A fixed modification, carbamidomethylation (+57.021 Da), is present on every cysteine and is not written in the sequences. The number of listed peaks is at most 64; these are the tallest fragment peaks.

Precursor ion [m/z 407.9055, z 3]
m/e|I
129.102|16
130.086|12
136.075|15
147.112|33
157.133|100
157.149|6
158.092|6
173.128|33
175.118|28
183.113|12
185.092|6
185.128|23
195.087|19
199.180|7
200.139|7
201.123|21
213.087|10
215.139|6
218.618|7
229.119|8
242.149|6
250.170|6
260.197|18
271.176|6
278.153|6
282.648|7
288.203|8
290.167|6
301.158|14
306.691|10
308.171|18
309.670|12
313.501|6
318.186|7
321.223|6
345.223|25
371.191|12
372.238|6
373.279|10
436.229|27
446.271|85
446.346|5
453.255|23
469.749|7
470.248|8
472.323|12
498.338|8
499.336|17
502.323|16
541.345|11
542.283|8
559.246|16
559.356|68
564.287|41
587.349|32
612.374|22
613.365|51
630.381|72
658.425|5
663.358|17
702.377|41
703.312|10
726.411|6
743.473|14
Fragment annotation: y1 at 175.118, y2 at 288.203, y3 at 345.223, y4 at 446.271, y5 at 559.356, y6 at 658.425, b2 at 195.087, b3 at 308.171, b4 at 436.229, b4(2+) at 218.618, b5 at 564.287, b5(2+) at 282.648, b6 at 663.358, y1-NH3 at 158.092, y2-NH3 at 271.176, y5-H2O at 541.345
Proposed sequence: GHLQQVLTGLR
Estimated confidence: high, 99%
Modified residues: none; Theoretical neutral mass: 1220.6990 Da; Explained intensity: 32%; Backbone bonds with an ion: 9 of 10; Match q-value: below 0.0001; Precursor neutral mass: 1220.695 Da; Order not shown by the fragments: G1-H2

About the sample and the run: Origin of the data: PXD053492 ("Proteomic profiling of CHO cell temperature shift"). Origin (species): Cricetulus griseus. Experimental condition: strain: CHO-K1 (monoclonal antibody producing); material: cells; medium: SFM-II; treatment: 37 °C (no shift). The digest was prepared with trypsin. Mass spectrometer Orbitrap Eclipse, fragmentation HCD.